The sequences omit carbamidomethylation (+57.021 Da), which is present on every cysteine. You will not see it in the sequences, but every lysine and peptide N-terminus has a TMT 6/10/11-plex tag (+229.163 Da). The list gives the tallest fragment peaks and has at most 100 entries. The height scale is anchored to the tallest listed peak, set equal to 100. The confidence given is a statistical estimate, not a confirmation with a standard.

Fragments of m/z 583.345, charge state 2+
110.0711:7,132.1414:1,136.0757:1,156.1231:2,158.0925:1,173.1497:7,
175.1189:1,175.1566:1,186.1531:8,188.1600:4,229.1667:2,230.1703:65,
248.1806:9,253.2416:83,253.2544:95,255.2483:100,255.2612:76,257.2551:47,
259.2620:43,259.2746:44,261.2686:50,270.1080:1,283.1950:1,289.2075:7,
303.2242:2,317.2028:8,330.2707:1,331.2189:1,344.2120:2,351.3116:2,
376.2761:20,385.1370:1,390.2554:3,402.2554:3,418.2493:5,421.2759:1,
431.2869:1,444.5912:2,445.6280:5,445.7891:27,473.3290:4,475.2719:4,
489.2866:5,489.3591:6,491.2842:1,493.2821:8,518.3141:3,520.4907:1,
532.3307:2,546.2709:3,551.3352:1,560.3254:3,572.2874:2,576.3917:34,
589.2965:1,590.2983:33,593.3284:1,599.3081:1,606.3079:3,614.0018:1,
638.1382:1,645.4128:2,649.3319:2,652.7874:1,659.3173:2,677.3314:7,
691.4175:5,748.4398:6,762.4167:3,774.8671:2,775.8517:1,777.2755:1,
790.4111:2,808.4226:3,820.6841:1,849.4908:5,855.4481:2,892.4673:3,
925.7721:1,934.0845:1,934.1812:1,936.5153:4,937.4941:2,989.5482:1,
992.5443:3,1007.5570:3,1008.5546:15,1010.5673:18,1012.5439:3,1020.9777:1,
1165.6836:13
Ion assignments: 230.17 (whole tag); 289.21 (a1); 317.20 (b1); 376.28 (y1); 390.26 (a2); 418.25 (b2); 475.27 (b3); 489.36 (y2); 572.29 (b4-H2O); 576.39 (y3); 590.30 (b4); 649.33 (a5); 659.32 (b5-H2O); 677.33 (b5); 691.42 (y4); 748.44 (y5); 762.42 (a6); 790.41 (b6); 849.49 (y6); 1165.68 (precursor)
Best candidate: STGN[+0.9840]SLK
How sure: 99%
Runners-up: none found
Monoisotopic mass: 1164.6756 Da | Explained intensity: 24% | Source protein: Citrate transport protein (MGAL_10B017470, A0A8B6GQ82) | Observed mass: 1164.675 Da | Order not shown by the fragments: none

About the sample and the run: The sample comes from Mytilus galloprovincialis. Sample conditions: material: oocytes; multiplexed conditions: seawater control, DMSO 1.5 M, ethylene glycol 1.5 M, each cryoprotectant with flash freezing or monitored slow freezing; fraction: 4. Cleavage enzyme: trypsin. Recorded on LTQ Orbitrap Elite.